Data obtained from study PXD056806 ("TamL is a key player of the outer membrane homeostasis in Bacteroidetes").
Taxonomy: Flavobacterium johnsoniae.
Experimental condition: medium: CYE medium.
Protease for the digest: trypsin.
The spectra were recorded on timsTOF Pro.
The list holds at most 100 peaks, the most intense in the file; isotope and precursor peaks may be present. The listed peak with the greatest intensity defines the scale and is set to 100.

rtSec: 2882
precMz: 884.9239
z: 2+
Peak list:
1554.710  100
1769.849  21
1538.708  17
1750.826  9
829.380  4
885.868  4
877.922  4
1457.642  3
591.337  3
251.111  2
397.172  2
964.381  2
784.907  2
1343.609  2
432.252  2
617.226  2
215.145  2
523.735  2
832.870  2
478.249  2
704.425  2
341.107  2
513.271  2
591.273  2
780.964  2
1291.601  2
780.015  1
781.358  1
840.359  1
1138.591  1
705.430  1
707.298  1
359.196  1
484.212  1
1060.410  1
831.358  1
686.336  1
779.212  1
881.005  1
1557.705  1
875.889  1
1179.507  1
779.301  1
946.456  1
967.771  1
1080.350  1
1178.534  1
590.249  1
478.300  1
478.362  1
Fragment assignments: 478.249 [y4], 591.337 [y5 +L], 704.425 [y6 +I], 1343.609 [y11], 1457.642 [y12 +N], 1554.710 [y13 +P], 513.271 [b5], 1178.534 [b10], 1291.601 [b11 +L], 359.196 [y3-H2O], 705.430 [y6 isotope]
Match: ITPNSDNC[+57.0215]YILTETK (confidence 0.99)
Mods: carbamidomethylation on C8
Elemental formula: C75H121N19O28S
Precursor error: -0.9 ppm
Bond coverage: 7 of 14
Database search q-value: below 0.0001
Organism: Flavobacterium johnsoniae
Neutral mass: 1767.833 Da
Order not shown by the fragments: I1-T2, D6-Y9, T12-K15